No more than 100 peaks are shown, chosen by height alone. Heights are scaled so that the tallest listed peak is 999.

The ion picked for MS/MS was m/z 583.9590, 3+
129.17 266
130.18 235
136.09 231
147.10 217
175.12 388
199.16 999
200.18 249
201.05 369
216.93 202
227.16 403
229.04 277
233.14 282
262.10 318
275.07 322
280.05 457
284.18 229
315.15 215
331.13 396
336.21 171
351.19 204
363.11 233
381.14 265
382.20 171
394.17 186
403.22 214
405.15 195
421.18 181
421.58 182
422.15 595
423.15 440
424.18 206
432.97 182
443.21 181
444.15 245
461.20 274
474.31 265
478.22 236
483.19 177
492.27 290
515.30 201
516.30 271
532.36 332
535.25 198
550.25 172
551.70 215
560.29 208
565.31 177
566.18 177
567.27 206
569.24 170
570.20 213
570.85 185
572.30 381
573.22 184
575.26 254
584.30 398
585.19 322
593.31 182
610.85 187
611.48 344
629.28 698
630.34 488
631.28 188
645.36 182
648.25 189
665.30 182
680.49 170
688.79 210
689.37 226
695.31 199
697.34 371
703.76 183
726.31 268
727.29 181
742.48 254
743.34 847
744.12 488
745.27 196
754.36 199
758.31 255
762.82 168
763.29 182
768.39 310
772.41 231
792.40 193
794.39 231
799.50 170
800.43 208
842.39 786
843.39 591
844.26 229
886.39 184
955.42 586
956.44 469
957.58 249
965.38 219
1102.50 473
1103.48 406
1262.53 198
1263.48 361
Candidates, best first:
#1 LLFNC(cam)FLVNHESEK - 0.99
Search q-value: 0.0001 | Source protein: Methyltransferase type 11 (Tery_1479, Q115Q6) | Protein positions: 1184-1197 | Species: Trichodesmium erythraeum
Identified fragments: y1+ 147.10 | a2+ 199.16 | b2+ 227.16 | y5++ 315.15 | y3+ 363.11 | y7++ 422.15 | y8++ 478.22 | y4+ 492.27 | y9++ 551.70 | y5+ 629.28 | b5+ 648.25 | y11++ 688.79 | y6-NH3+ 726.31 | y6+ 743.34 | y12++ 762.82 | y7+ 842.39 | y8+ 955.42 | y9+ 1102.50 | y9+ 13C 1103.48 | y10+ 1262.53

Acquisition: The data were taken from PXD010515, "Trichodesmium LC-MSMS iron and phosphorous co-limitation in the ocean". Organism(s): Trichodesmium erythraeum IMS101. Recorded for this sample: strain: IMS101. Proteolytic enzyme: trypsin. Spectra were acquired on Orbitrap Fusion. Low-resolution MS/MS; allow 0.5 m/z on fragment masses.